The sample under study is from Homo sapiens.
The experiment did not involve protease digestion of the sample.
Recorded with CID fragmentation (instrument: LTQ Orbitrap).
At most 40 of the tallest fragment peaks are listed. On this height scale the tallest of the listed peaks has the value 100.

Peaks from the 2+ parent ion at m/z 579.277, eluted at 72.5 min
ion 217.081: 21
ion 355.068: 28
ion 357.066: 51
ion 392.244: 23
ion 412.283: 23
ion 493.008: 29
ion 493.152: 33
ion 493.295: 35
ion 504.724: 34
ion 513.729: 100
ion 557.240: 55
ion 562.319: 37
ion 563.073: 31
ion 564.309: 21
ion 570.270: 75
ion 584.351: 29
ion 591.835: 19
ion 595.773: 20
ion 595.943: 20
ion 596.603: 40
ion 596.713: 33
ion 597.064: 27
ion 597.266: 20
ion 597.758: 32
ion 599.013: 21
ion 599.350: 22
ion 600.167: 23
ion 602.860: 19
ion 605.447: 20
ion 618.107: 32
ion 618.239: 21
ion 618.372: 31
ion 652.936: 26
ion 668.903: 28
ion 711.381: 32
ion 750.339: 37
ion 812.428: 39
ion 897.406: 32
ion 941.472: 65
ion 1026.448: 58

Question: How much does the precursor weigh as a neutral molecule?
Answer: 1156.539 Da, the result of (m/z minus 1.00728) times 2.

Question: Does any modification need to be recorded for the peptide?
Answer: The answer is no.

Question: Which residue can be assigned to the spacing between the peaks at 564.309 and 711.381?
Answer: The separation is 147.072, consistent with phenylalanine (F) at residue mass 147.068.

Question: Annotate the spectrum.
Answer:
- 513.729: b8^2
- 570.270: p-18^2
- 941.472: y7
- 1026.448: b8
- 812.428: y6
- 750.339: b6
- 504.724: b8-18^2
- 897.406: b7
- 711.381: y5
- 217.081: b2
- 564.309: y4

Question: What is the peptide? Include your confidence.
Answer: SEETFRFEL (confident)

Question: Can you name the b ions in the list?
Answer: b2, b6, b7 and b8.

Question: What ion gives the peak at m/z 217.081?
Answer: m/z 217.081 represents b2, namely the first 2 residues (SE), charge 1+.

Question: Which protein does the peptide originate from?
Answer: Elongator complex protein 3 (ELP3, Q9H9T3), residues 457 to 465.

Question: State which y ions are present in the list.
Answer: y4, y5, y6 and y7.